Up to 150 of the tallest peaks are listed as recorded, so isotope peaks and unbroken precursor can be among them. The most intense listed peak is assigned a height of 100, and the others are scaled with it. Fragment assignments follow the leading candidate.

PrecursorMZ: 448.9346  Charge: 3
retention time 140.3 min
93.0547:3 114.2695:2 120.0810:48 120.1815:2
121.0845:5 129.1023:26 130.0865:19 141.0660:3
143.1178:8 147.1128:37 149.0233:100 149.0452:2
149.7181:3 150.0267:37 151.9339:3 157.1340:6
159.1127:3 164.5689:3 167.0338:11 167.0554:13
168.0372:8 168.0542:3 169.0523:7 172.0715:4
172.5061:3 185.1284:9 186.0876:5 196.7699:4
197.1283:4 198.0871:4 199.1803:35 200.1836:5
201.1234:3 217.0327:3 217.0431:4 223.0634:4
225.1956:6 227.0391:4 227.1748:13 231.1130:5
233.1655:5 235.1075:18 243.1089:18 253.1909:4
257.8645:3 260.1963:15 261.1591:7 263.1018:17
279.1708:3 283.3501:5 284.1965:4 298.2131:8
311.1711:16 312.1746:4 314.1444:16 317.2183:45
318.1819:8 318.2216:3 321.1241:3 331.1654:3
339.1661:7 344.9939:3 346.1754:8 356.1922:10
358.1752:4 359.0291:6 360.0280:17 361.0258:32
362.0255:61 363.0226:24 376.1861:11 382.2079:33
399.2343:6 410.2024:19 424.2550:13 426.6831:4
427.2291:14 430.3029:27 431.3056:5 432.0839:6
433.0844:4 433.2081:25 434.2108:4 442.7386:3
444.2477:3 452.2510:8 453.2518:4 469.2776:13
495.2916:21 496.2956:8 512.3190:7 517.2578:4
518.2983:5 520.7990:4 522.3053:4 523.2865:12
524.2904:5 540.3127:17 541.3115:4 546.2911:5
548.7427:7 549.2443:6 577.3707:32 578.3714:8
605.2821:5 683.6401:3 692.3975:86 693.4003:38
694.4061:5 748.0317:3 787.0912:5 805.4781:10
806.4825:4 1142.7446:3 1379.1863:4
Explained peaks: 147.1128 is y1 +K, 260.1963 is y2 +L, 317.2183 is y3 +G, 159.1127 is y3^2, 430.3029 is y4 +L, 577.3707 is y5 +F, 692.3975 is y6 +D, 805.4781 is y7 +L, 227.1748 is b2 +LL, 298.2131 is b3 +A, 469.2776 is b5 +GN, 540.3127 is b6 +A, 129.1023 is y1-H2O, 130.0865 is y1-NH3, 452.2510 is b5-NH3, 522.3053 is b6-H2O, 523.2865 is b6-NH3, 199.1803 is a2, 512.3190 is a6, 243.1089 is int. AGN, 284.1965 is int. LGL, 314.1444 is int. AGNA, 318.1819 is int. FLG, 356.1922 is int. LAGN, 376.1861 is int. LDF, 433.2081 is int. DFLG, 120.0810 is imm F, 121.0845 is imm F 13C, 200.1836 is a2 13C, 318.2216 is y3 13C, 431.3056 is y4 13C, 434.2108 is int. DFLG 13C, 453.2518 is b5-NH3 13C, 524.2904 is b6-NH3 13C, 541.3115 is b6 13C, 578.3714 is y5 13C, 693.4003 is y6 13C, 694.4061 is y6 13C2, 806.4825 is y7 13C
Match: LLAGNALDFLGLK
Probability: 0.99
Mods: none
Elemental formula: C63H105N15O17
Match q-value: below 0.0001
Protein: 2-amino-3-carboxymuconate-6-semialdehyde decarboxylase (acmsd, A0A8C4F9M6)
Location: 319-331
Organism: Dicentrarchus labrax

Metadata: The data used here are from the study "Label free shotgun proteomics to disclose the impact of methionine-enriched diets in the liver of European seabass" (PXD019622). The sample derives from Dicentrarchus labrax. Sample details: material: liver; time: 85 days of feeding. Cleaved with trypsin. The peptides were measured on Q Exactive.